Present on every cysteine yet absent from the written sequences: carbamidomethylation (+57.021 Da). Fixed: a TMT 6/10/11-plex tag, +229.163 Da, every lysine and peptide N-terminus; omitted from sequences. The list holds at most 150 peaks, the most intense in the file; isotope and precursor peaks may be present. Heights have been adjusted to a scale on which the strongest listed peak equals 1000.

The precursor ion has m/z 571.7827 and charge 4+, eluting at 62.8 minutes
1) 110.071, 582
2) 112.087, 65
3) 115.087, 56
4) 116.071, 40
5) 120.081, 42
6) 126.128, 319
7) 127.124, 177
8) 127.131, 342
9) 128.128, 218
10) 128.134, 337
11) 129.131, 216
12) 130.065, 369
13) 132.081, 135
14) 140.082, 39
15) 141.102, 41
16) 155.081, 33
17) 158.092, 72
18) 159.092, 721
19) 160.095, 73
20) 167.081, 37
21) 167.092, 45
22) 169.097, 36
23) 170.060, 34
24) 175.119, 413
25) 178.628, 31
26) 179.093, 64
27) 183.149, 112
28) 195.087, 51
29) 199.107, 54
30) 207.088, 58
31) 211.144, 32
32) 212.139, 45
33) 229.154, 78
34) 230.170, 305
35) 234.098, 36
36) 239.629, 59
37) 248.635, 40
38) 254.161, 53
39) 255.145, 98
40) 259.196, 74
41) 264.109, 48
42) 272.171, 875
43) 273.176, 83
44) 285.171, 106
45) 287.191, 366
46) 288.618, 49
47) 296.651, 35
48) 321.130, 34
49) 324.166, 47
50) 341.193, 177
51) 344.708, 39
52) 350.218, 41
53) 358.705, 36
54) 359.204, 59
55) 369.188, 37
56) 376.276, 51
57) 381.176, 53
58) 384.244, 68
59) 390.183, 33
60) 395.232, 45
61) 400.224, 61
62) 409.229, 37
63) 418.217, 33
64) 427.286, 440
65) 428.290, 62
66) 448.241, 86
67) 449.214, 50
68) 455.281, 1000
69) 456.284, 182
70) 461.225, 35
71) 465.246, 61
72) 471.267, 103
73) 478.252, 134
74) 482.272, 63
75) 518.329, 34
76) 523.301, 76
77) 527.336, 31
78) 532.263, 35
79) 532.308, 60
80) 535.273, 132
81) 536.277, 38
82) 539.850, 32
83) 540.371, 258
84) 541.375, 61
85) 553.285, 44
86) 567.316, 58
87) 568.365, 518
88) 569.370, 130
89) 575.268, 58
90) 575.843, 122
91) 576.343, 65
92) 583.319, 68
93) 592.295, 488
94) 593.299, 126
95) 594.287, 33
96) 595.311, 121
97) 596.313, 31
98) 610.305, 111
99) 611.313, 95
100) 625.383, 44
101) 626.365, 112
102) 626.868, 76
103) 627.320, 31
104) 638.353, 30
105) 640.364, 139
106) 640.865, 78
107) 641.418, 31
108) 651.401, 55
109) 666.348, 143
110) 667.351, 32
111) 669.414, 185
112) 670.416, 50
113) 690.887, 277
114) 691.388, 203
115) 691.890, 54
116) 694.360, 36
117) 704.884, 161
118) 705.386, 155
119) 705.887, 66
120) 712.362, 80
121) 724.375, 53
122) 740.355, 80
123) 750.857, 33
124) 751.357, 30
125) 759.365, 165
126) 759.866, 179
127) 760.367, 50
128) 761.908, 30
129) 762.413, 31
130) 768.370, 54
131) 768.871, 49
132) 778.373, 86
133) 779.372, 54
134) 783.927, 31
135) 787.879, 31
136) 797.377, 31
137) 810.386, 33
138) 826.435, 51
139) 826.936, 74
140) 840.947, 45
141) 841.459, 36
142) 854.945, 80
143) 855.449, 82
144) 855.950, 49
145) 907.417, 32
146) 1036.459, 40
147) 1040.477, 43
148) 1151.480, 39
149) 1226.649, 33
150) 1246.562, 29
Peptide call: GPALTPIRDEEWGGHS[+79.9663]PR (confidence 99%)
Mods: phosphorylation on S16
Chemical formula: C94[13C]4H152N28[15N]O32P
Theoretical neutral mass: 2283.1000 Da
Matched intensity: 72%
Backbone bonds with an ion: 13 of 17
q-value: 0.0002
Source protein: Lipolysis-stimulated lipoprotein receptor (LSR, Q86X29)
Position in protein: 449-466
Marked peaks: H immonium at 110.071; R-NH3 immonium at 112.087; reporter at 126.128; reporter at 127.124; reporter at 127.131; reporter at 128.128; reporter at 128.134; reporter at 129.131; int PA-CO at 141.102; y_1-NH3 at 158.092; W immonium at 159.092; W immonium isotope at 160.095; int GH-CO at 167.092; int PA at 169.097; y_1 at 175.119; int PI-CO at 183.149; int GH at 195.087; int TP at 199.107; int PI at 211.144; cleaved tag at 230.170; y_4-H3PO4 2+ at 239.629; y_2-H2O at 254.161; y_2-NH3 at 255.145; a_1 at 259.196; y_2 at 272.171; y_2 isotope at 273.176; b_1 at 287.191; y_4 2+ at 288.618; y_6-H3PO4 2+ at 296.651; y_3-H3PO4 at 341.193; b_2 at 384.244; a_3 at 427.286; a_3 isotope at 428.290; b_3 at 455.281; b_3 isotope at 456.284; y_4-H3PO4 at 478.252; int PIRD at 482.272; b_8 2+ at 518.329; y_5-H3PO4 at 535.273; y_5-H3PO4 isotope at 536.277; a_4 at 540.371; a_4 isotope at 541.375; b_4 at 568.365; b_4 isotope at 569.370; b_9 2+ at 575.843; b_9 2+ isotope at 576.343; y_6-H3PO4 at 592.295; y_6-H3PO4 isotope at 593.299; int PIRDE at 611.313; b_10 2+ at 640.364; b_10 2+ isotope at 640.865; a_5 at 641.418; b_5-H2O at 651.401; b_5 at 669.414; b_5 isotope at 670.416; b_11 2+ at 704.884; b_11 2+ isotope at 705.386; b_11 2+ 2nd isotope at 705.887; int PIRDEE at 740.355; y_13-H3PO4 2+ at 759.365; y_13-H3PO4 2+ isotope at 759.866; y_13-H3PO4 2+ 2nd isotope at 760.367; y_7-H3PO4 at 778.373; y_7-H3PO4 isotope at 779.372; b_13 2+ at 826.435; b_13 2+ isotope at 826.936; b_14 2+ at 854.945; b_14 2+ isotope at 855.449; b_14 2+ 2nd isotope at 855.950; y_8-H3PO4 at 907.417; y_9-H3PO4 at 1036.459; y_10-H3PO4 at 1151.480

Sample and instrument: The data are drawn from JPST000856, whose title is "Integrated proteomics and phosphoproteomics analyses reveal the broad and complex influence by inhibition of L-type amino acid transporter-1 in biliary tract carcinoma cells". Species of origin: Homo sapiens. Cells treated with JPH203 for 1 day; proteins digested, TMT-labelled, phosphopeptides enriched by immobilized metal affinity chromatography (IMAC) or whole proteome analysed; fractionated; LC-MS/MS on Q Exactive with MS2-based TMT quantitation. Sample conditions: strain: HuCCT1; material: biliary tract cancer cells; extract: IMAC phosphopeptide enrichment. Digestion enzyme: trypsin. Acquisition instrument: Q Exactive.